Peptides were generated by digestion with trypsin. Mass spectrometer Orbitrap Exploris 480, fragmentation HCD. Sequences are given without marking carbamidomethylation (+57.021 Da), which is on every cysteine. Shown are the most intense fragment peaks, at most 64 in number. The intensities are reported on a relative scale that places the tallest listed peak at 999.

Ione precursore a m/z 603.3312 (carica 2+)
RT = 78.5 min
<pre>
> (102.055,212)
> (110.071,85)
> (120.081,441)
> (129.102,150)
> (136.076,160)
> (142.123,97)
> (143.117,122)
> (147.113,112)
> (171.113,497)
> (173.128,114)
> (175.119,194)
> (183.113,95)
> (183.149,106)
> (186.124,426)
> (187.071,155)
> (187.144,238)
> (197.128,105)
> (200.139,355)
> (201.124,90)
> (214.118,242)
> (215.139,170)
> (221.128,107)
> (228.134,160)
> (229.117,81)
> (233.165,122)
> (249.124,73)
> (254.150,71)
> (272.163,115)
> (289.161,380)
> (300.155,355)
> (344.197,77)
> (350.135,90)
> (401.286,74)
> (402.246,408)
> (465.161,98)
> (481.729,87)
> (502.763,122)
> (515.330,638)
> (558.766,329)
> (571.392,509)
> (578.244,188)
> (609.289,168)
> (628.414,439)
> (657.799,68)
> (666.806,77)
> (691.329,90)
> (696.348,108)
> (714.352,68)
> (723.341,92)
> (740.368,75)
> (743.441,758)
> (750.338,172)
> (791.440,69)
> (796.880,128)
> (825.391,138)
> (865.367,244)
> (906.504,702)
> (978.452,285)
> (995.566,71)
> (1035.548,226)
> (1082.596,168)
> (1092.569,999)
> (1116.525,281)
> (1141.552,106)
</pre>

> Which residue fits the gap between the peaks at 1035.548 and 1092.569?
The gap amounts to 57.021; the matching residue is glycine (G) at residue mass 57.021.

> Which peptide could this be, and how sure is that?
IGEYDIIIGGR
Reliability: 99%
Other possibilities: n/a

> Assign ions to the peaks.
102.055 immonium E | 136.076 immonium Y | 143.117 a2 | 171.113 b2 | 175.119 y1 | 187.071 GE internal | 201.124 DI-28 internal | 228.134 IGG internal | 229.117 DI internal | 272.163 a3 | 289.161 y3 | 300.155 b3 | 350.135 GEY internal | 402.246 y4 | 465.161 GEYD internal | 515.330 y5 | 578.244 b5 | 628.414 y6 | 691.329 b6 | 743.441 y7 | 906.504 y8 | 1035.548 y9 | 1092.569 y10